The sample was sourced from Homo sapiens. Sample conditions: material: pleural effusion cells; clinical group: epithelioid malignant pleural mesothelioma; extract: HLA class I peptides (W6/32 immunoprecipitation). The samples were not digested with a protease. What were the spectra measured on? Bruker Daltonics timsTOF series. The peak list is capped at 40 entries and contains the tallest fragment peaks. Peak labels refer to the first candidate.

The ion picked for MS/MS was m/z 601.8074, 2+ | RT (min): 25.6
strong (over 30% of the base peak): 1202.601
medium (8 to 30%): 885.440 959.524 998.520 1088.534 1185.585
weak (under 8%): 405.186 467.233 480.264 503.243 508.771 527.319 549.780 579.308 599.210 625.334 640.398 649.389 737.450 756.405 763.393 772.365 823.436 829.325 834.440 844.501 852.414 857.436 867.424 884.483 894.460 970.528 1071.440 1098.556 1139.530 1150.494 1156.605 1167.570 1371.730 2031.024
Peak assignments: p at 1202.601 | b7 at 885.440 | y7 at 959.524 | b8 at 998.520 | y6 at 844.501 | a7 at 857.436 | a8 at 970.528 | b6 at 756.405 | y7++ at 480.264 | b7-H2O at 867.424 | LRKE internal at 527.319
ID: NEDLRKELW
Estimated confidence: 99%
Mods: none; Formula: C53H83N15O17; Calculated mass: 1201.6091 Da; Error: -7.4 ppm; Bonds covered: 5 of 8; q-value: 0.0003; Species: Homo sapiens; Order taken from the database: N1-E2, L4-K6